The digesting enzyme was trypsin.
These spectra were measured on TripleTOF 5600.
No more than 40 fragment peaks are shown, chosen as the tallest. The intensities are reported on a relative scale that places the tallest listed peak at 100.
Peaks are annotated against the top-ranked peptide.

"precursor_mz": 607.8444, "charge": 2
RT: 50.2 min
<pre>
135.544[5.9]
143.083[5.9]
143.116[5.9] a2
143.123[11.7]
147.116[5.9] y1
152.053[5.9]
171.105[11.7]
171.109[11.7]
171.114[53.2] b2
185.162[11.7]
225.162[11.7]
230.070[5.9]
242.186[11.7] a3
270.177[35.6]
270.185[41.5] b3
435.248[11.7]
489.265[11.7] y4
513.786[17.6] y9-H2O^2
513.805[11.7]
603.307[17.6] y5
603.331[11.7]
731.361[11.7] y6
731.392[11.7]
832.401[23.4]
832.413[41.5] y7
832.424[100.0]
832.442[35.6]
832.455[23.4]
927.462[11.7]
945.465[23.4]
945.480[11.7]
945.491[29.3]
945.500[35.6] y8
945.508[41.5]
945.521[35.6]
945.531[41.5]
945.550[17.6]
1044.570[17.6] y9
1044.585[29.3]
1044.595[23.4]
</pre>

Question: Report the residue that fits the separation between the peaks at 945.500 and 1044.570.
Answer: The observed gap, 99.070, agrees with the residue mass of valine (V), 99.068.

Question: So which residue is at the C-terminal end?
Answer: Lysine (K).

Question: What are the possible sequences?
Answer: VAVLTQNDNIK, 99%

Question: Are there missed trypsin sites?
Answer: The peptide contains none.

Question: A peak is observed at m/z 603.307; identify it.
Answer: The signal at m/z 603.307 corresponds to y5, namely the last 5 residues (NDNIK), charge 1+.

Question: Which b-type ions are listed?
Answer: b2 and b3.